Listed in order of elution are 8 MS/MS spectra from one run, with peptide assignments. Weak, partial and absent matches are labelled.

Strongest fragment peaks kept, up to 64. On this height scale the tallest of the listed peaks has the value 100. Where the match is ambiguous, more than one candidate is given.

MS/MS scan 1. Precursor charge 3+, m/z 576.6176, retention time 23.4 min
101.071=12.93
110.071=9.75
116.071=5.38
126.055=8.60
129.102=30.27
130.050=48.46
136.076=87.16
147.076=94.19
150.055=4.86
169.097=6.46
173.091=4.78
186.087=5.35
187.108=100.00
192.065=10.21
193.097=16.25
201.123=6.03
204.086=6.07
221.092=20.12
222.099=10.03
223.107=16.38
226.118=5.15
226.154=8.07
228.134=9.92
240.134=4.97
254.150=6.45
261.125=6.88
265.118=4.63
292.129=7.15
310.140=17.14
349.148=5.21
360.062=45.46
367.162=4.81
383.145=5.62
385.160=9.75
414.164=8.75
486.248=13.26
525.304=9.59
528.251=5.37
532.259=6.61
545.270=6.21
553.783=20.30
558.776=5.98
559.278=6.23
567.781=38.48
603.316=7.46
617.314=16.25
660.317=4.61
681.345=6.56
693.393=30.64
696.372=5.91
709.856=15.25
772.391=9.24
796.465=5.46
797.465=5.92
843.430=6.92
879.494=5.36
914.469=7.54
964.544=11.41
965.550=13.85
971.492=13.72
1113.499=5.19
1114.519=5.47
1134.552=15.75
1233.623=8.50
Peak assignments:
y1 +Q: 147.076
y2 +Y: 310.140
y3 +G: 367.162
b7: 772.391
b8 +A: 843.430
b9 +A: 914.469
b10 +G: 971.492
b10 2+: 486.248
b11 +Y: 1134.552
b11 2+: 567.781
b12 +V: 1233.623
b12 2+: 617.314
b13 2+ +Q: 681.345
b14 2+ +G: 709.856
y1-NH3: 130.050
y2-H2O: 292.129
y3-H2O: 349.148
b11-H2O 2+: 558.776
internal SV-H2O: 169.097
internal QG: 186.087
internal SV: 187.108
internal GY-CO: 193.097
internal GY: 221.092
internal VQ: 228.134
immonium Q: 101.071
immonium Y: 136.076
b11-H2O 2+ M+1: 559.278
Candidates:
1. GRKDSVEAAGYVQGYQ (firm)
Modifications: none
Precursor error: +2.0 ppm

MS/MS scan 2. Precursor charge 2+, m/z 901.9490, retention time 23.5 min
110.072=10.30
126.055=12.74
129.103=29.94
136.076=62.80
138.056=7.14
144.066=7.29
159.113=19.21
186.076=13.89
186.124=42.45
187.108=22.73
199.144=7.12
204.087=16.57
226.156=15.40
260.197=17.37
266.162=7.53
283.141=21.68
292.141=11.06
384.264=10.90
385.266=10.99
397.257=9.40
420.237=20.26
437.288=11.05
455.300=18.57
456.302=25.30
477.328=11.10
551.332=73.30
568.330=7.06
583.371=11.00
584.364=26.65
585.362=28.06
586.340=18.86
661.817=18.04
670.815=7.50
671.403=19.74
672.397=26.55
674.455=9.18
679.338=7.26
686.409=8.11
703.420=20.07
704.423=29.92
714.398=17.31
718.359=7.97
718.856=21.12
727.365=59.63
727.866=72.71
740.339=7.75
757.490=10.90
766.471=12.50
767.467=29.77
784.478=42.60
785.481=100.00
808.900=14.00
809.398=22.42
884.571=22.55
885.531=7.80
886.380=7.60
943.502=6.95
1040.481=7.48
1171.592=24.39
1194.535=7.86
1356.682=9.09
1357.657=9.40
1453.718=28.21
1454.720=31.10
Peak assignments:
y2 +KI: 260.197
y3 +H: 397.257
y5 +PG: 551.332
y6 +Y: 714.398
y8 +TQ: 943.502
y11 +GGN: 1171.592
y13 +GQ: 1356.682
y14 +P: 1453.718
y14 2+: 727.365
y15 2+ +Y: 808.900
b2 +SV: 187.108
y14-H2O 2+: 718.359
y14-NH3 2+: 718.856
a2: 159.113
internal PGQ: 283.141
internal PGH: 292.141
internal PGHK: 420.237
immonium H: 110.072
immonium Y: 136.076
y14 2+ M+1: 727.866
y15 2+ M+1: 809.398
y14 M+1: 1454.720
Candidates:
1. SVYPGQGGNTQYPGHKI (firm)
Modifications: none
Precursor error: +4.8 ppm

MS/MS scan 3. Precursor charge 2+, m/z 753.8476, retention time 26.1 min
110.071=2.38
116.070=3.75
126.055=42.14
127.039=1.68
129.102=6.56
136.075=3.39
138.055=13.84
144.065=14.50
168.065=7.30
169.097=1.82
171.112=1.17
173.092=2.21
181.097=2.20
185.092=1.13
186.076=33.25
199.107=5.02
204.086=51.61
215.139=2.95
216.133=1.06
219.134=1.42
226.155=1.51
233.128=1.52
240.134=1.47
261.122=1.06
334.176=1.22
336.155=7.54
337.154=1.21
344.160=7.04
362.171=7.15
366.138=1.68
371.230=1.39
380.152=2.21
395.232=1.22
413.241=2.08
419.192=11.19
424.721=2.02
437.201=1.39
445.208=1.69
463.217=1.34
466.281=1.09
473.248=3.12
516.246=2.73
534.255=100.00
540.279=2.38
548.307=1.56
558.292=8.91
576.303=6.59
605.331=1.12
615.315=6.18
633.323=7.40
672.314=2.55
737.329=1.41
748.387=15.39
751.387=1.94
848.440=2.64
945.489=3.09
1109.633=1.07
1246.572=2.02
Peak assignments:
y2 +SL: 219.134
y12: 1246.572
y13 2+ +P: 672.314
b2 +YP: 261.122
a2: 233.128
immonium H: 110.071
immonium Y: 136.075
Candidates:
1. YPSGSDADVHMKSL (tentative)

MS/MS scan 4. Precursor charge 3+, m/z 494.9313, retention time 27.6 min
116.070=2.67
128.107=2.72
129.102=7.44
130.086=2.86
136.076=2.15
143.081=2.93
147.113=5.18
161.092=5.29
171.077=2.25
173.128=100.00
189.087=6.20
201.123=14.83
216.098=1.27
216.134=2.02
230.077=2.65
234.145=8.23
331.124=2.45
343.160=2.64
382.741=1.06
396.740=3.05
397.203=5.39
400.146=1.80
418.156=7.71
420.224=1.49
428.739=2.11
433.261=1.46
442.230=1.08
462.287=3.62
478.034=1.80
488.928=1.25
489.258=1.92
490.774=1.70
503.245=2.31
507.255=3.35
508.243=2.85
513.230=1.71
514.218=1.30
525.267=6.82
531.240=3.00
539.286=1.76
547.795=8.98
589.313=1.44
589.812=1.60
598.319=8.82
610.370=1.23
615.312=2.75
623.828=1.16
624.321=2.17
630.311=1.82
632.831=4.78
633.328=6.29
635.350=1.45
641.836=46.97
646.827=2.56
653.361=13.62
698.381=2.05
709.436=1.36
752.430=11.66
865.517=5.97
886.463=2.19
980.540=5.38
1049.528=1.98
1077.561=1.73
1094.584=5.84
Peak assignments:
y1 +K: 147.113
y2 +S: 234.145
y3 +Y: 397.203
y4 +Q: 525.267
y5 +K: 653.361
y6 +V: 752.430
y7 +L: 865.517
y7 2+: 433.261
y8 +D: 980.540
y8 2+: 490.774
y9 +N: 1094.584
y9 2+: 547.795
y10 2+ +T: 598.319
y11 2+ +S: 641.836
y12 2+ +L: 698.381
b2 +SL: 201.123
b5 +STN: 503.245
y1-H2O: 129.102
y1-NH3: 130.086
y2-H2O: 216.134
y4-H2O: 507.255
y4-NH3: 508.243
y5-H2O: 635.350
y9-NH3: 1077.561
y9-NH3 2+: 539.286
y10-H2O 2+: 589.313
y11-H2O 2+: 632.831
y11-NH3 2+: 633.328
a2: 173.128
p-H2O 3+: 488.928
p-NH3 3+: 489.258
internal ST-CO: 161.092
internal ST-H2O: 171.077
internal ST: 189.087
internal TN: 216.098
internal ND: 230.077
internal TND: 331.124
internal NDL: 343.160
internal STND: 418.156
internal KQY: 420.224
internal NDLV: 442.230
immonium Y: 136.076
y10-H2O 2+ M+1: 589.812
Candidates:
1. SLSTNDLVKQYSK (firm)
Modifications: none
Precursor error: -0.3 ppm

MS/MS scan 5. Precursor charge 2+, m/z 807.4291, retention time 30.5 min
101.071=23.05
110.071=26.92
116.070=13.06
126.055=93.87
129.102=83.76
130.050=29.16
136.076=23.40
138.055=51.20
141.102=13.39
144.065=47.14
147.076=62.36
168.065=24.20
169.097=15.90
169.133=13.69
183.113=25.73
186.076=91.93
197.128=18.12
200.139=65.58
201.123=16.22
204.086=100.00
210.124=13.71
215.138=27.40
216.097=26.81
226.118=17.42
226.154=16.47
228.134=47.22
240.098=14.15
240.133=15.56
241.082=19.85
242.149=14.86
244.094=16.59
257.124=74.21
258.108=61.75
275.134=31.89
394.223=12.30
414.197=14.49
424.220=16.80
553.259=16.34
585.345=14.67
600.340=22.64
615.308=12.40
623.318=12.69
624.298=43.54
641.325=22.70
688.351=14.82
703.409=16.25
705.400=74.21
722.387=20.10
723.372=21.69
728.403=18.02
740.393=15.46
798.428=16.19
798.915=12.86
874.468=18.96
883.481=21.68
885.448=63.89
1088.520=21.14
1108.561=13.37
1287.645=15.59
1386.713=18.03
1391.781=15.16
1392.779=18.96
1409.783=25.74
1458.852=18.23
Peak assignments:
y1 +Q: 147.076
y2 +Q: 275.134
y8: 874.468
y12: 1287.645
y13 +V: 1386.713
b2 +QV: 228.134
b6: 641.325
b7 +V: 740.393
y1-NH3: 130.050
y2-H2O: 257.124
y2-NH3: 258.108
b2-H2O: 210.124
b4-H2O: 424.220
b5-NH3: 553.259
b6-H2O: 623.318
b6-NH3: 624.298
b7-H2O: 722.387
b7-NH3: 723.372
b11-NH3: 1108.561
a1: 101.071
a2: 200.139
p-H2O 2+: 798.428
p-NH3 2+: 798.915
internal VDQA: 414.197
Candidates:
1. QVVDQAVKAADTLQQ (good)
Modifications: none
Precursor error: +1.0 ppm

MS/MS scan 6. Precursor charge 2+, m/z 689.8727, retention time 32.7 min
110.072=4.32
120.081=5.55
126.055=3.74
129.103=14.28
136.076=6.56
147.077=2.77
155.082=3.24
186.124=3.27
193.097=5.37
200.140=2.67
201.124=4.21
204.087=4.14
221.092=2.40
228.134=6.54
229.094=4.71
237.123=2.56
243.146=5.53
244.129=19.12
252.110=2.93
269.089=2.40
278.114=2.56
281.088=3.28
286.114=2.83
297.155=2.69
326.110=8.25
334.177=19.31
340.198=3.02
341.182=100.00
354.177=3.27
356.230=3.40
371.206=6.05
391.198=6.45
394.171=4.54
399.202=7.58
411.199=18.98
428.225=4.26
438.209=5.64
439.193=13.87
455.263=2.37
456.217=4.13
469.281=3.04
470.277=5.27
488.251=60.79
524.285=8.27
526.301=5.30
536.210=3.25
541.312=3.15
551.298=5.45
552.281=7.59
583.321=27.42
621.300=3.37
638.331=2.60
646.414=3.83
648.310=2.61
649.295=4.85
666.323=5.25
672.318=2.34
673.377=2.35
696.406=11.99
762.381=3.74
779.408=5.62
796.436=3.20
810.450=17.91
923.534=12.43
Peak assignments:
y1 +Q: 147.077
y2 +P: 244.129
y3 +P: 341.182
y4 +K: 469.281
y5 +G: 526.301
y6 +G: 583.321
y7 +L: 696.406
y8 +N: 810.450
y9 +L: 923.534
b3 +GGN: 229.094
b4 +G: 286.114
b6 +GL: 456.217
b9 +LNL: 796.436
y7-NH3 2+: 340.198
b4-NH3: 269.089
b5-NH3: 326.110
b6-H2O: 438.209
b6-NH3: 439.193
b7-H2O: 551.298
b7-NH3: 552.281
b8-NH3: 666.323
b9-NH3: 779.408
a6: 428.225
internal GK: 186.124
internal LN-CO: 200.140
internal LN: 228.134
internal GGK: 243.146
internal LGGK: 356.230
Candidates:
1. GGNGGLLNLGGKPPQ (firm)
Modifications: none
Precursor error: -4.1 ppm

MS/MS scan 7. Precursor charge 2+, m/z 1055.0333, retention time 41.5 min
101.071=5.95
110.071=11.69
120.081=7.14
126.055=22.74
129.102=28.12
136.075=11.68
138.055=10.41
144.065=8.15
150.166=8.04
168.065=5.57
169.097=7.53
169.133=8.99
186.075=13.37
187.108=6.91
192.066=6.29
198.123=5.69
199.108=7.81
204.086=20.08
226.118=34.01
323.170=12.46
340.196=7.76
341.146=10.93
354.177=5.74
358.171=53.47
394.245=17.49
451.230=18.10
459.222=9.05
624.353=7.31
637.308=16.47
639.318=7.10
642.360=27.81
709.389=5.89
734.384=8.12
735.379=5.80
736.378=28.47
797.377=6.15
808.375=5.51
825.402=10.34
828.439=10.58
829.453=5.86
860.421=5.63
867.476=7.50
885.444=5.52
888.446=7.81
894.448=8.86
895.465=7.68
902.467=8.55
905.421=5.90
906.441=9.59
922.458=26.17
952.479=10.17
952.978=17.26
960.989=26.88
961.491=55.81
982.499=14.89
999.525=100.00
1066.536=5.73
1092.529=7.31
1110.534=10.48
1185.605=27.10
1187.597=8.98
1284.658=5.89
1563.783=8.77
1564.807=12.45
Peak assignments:
y3 +PQN: 358.171
y4 +T: 459.222
y6 +KF: 734.384
y8 +PA: 902.467
y9 +P: 999.525
y10 +W: 1185.605
y11 +V: 1284.658
y16 2+: 960.989
b6: 639.318
b7 +W: 825.402
b9 +VW: 1110.534
y3-NH3: 341.146
y8-NH3: 885.444
y9-NH3: 982.499
y16-NH3 2+: 952.479
b7-NH3: 808.375
b8-H2O: 906.441
b9-H2O: 1092.529
internal PPQ: 323.170
internal PQQ: 354.177
internal PPAK: 394.245
internal PPQQ: 451.230
internal PPQQW: 637.308
internal PPAKFT: 642.360
internal PPQQWV: 736.378
immonium Q: 101.071
immonium F: 120.081
y16-NH3 2+ M+1: 952.978
y16 2+ M+1: 961.491
Candidates:
1. TSPPQQWVWPPAKFTPQN (firm)
Modifications: none
Precursor error: +1.9 ppm

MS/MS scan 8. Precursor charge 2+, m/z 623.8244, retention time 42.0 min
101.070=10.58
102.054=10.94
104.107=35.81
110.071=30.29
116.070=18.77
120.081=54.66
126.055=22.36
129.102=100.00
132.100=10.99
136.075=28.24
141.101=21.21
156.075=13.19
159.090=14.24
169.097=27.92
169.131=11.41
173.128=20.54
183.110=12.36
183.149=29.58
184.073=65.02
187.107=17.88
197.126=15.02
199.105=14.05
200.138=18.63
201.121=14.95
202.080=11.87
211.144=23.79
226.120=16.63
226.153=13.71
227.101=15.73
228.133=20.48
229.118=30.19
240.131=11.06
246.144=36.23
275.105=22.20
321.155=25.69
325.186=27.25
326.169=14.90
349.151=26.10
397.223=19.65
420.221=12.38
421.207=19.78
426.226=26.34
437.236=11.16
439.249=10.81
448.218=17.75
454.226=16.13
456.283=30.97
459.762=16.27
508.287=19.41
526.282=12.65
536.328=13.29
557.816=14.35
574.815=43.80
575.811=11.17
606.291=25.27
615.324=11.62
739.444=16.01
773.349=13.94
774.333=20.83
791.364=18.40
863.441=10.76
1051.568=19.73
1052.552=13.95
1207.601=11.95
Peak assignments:
y1 +L: 132.100
y2 +N: 246.144
y4 +PL: 456.283
b3 +SGG: 202.080
b4 +F: 349.151
b5 +V: 448.218
b8 +QTN: 791.364
y2-H2O: 228.133
y2-NH3: 229.118
y4-NH3: 439.249
b3-H2O: 184.073
b8-H2O: 773.349
b8-NH3: 774.333
a4: 321.155
a5: 420.221
p-NH3 2+: 615.324
internal NPL: 325.186
immonium Q: 101.070
immonium F: 120.081
Candidates:
1. SGGFVQTNPLNL (firm)
Modifications: none
Precursor error: -0.9 ppm

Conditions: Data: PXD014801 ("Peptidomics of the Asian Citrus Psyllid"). The sample analysed here came from Diaphorina citri. The study develops methods to extract endogenous peptides from the Asian citrus psyllid, the insect vector of the bacteria causing Huanglongbing, and describes its native peptidome with a focus on candidate neuropeptides. Phenol, chloroform/methanol and TCA/acetone extraction methods were compared. Digestion: none; peptides measured without protease treatment. Mass spectrometer used: Orbitrap Fusion Lumos.